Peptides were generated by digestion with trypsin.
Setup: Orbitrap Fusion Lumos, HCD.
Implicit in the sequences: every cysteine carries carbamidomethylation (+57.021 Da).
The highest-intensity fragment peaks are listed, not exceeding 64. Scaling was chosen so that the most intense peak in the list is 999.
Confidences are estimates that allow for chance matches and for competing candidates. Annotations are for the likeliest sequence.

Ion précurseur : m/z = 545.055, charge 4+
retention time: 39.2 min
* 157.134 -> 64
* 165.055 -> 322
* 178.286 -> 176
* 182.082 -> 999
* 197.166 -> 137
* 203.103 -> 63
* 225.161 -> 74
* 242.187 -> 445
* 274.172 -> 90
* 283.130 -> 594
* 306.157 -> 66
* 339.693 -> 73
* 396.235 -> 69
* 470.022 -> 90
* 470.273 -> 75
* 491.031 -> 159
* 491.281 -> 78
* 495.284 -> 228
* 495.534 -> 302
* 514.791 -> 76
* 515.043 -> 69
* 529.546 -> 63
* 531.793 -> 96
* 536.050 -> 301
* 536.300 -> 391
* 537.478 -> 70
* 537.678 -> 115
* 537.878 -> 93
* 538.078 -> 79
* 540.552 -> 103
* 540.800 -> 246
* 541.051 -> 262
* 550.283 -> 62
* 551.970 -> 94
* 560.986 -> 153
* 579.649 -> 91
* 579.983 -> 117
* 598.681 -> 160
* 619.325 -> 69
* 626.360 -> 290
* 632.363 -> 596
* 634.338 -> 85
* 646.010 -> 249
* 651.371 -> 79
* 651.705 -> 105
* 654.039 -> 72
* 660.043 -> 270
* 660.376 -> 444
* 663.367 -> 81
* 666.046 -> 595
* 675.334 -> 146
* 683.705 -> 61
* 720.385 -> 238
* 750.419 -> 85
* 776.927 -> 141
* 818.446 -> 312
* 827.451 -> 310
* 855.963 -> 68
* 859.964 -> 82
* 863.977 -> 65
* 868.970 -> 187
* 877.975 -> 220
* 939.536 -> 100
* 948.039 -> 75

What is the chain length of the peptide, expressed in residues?
19 amino acid residues.

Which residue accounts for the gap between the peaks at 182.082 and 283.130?
The gap is 101.048, which matches threonine (T), residue mass 101.048.

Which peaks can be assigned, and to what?
y1+ at 182.082; b17+++ at 632.363; b18+++ at 666.046; y2+ at 283.130; b2+ at 242.187; precursor-NH3++++ isotope at 541.051; y17+++ at 646.010; precursor-NH3++++ at 540.800; b16+++ at 598.681; b15+++ at 560.986; precursor-H2O++++ at 540.552; b17-NH3++ at 939.536; b5++ at 274.172; y13++ at 750.419; internal-PAHMII at 663.367; b17++ at 948.039; b2-NH3+ at 225.161; b6++ at 339.693; b7++ at 396.235; internal-PAH at 306.157; internal-TT at 203.103; internal-PAHMI at 550.283; y18+++ at 683.705

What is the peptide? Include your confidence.
1) KIPAHMIIIASHRPDITTY (very high, 99%)

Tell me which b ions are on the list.
b2, b5, b6, b7, b15, b16, b17 and b18.